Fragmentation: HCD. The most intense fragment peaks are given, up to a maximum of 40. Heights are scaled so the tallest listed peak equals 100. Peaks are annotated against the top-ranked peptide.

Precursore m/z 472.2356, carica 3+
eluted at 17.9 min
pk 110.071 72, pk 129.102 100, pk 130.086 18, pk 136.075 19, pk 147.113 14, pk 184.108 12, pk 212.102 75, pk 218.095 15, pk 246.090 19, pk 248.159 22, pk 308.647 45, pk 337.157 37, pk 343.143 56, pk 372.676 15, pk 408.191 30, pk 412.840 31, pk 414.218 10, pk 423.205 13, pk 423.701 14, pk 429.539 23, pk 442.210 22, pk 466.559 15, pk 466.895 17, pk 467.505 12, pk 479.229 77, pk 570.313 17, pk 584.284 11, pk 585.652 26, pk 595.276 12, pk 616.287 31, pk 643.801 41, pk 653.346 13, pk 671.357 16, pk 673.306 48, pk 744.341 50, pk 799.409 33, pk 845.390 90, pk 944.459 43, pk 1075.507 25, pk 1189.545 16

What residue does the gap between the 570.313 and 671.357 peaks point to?
Peak-to-peak difference 101.044; matches threonine (T), residue mass 101.048.

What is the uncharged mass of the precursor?
1413.685 Da, found by subtracting 1.00728 from the m/z and multiplying the difference by 3.

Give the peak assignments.
110.07 = immonium H, 129.10 = y1-H2O, 130.09 = y1-NH3, 147.11 = y1, 184.11 = internal-PN-CO, 212.10 = internal-PN, 218.10 = internal-NM-CO, 246.09 = internal-NM, 248.16 = y2, 308.65 = y5^2+, 337.16 = y6^2+, 343.14 = internal-PNM, 372.68 = y7^2+, 408.19 = y3, 423.21 = y8^2+, 429.54 = y12^3+, 442.21 = internal-PNMV, 466.56 = p-NH3^3+, 466.90 = p-NH3^3+ isotope, 479.23 = y4, 570.31 = b5, 595.28 = y11^2+, 616.29 = y5, 643.80 = y12^2+, 653.35 = b6-H2O, 671.36 = b6, 673.31 = y6, 744.34 = y7, 799.41 = b8, 845.39 = y8, 944.46 = y9, 1075.51 = y10, 1189.55 = y11

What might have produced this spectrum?
KPNMVTAGHAC(cam)TK
Reliability: 0.99
Lower-ranked matches: none